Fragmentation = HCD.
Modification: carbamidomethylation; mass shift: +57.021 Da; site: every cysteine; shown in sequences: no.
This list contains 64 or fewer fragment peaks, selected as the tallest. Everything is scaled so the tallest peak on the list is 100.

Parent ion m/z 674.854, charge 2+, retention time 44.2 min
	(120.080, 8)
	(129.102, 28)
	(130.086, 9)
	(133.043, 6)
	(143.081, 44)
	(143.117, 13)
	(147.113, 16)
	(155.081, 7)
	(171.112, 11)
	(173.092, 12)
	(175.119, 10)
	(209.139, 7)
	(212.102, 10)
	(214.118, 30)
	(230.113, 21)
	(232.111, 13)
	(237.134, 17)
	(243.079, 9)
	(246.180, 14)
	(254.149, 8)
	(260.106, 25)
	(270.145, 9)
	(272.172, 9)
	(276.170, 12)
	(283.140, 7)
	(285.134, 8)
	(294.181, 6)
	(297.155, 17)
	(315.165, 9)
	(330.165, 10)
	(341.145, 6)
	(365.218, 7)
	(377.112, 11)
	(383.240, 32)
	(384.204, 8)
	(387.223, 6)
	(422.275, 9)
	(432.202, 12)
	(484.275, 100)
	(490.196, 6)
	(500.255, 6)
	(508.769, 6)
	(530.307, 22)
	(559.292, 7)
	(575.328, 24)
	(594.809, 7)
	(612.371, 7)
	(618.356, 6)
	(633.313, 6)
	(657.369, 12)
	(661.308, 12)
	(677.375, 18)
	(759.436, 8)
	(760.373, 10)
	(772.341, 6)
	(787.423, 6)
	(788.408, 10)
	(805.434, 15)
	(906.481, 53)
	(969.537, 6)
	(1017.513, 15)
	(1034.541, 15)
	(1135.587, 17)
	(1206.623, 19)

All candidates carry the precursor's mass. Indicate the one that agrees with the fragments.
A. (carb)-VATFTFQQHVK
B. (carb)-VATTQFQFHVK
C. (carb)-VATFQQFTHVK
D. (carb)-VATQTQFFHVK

Final answer: D, (carb)-VATQTQFFHVK. Matched fragment ions of the b and y series: 9 for A, 11 for B, 9 for C and 13 for D.

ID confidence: 99%
Peak labels:
906.481	y7
143.081	b1
383.240	y3
214.118	b2
129.102	y1-18
530.307	y4
230.113	int TQ
1206.623	y10
677.375	y5
1135.587	y9
237.134	int HV
297.155	b3-18
147.113	y1
805.434	y6
1034.541	y8
1017.513	y8-17
246.180	y2
173.092	int AT
432.202	int FFH
788.408	y6-17
212.102	int TQ-18
130.086	y1-17
315.165	b3
120.080	immonium F
384.204	int FHV
285.134	int FH
559.292	y9-18(2+)
594.809	y10-18(2+)
155.081	int AT-18
209.139	int HV-28
508.769	y8-18(2+)